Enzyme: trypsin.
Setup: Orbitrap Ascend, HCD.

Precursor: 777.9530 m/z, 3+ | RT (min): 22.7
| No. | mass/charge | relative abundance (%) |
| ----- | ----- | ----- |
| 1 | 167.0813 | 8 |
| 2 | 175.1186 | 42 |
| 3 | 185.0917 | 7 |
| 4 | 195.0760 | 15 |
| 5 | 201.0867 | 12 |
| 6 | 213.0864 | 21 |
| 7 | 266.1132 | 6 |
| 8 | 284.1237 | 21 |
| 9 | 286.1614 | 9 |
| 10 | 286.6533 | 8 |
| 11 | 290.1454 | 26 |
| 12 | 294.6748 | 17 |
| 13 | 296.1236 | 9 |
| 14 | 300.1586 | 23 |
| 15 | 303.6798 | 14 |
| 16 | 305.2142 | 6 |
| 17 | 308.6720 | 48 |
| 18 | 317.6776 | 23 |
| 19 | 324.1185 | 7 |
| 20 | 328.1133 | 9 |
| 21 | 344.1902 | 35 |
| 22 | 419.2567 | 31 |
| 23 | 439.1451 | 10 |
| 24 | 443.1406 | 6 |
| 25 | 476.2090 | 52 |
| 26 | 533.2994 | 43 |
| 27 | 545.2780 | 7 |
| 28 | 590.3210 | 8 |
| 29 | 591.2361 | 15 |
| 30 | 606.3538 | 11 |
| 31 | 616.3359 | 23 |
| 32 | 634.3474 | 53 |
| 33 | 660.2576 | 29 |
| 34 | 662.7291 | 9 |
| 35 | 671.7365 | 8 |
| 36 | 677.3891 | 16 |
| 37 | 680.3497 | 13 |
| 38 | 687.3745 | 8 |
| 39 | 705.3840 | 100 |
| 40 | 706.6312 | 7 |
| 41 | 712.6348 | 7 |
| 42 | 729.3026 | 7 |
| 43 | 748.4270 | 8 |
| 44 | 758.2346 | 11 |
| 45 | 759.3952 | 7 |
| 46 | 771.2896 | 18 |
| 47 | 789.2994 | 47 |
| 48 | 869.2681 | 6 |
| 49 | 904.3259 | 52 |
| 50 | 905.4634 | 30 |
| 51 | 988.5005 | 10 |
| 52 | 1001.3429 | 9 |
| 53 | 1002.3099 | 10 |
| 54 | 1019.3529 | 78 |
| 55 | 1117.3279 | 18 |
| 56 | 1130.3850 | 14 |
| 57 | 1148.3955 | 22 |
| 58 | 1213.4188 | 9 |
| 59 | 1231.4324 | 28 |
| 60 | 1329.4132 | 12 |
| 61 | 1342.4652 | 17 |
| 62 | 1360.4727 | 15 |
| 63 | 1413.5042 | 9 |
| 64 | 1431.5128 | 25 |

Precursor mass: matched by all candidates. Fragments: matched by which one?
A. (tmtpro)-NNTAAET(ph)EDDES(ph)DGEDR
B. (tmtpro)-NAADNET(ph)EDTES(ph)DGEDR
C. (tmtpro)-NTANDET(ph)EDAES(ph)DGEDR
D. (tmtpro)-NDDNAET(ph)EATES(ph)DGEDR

Best fit: A

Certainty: 0.99
Identified fragments:
y1: 175.1186
int(AE): 201.0867
y2: 290.1454
y5++: 296.1236
intact tag: 305.2142
b1: 419.2567
y4: 476.2090
b2: 533.2994
y5: 591.2361
a3: 606.3538
b3-H2O: 616.3359
b3: 634.3474
y6-H3PO4: 660.2576
a4: 677.3891
b4-H2O: 687.3745
b4: 705.3840
y6: 758.2346
b5-NH3: 759.3952
y7-H3PO4: 789.2994
y7-H2O: 869.2681
y8-H3PO4: 904.3259
b6: 905.4634
b7-H3PO4: 988.5005
y8: 1002.3099
y9-H3PO4: 1019.3529
y9: 1117.3279
y10-H3PO4: 1148.3955
y11-H3PO4: 1329.4132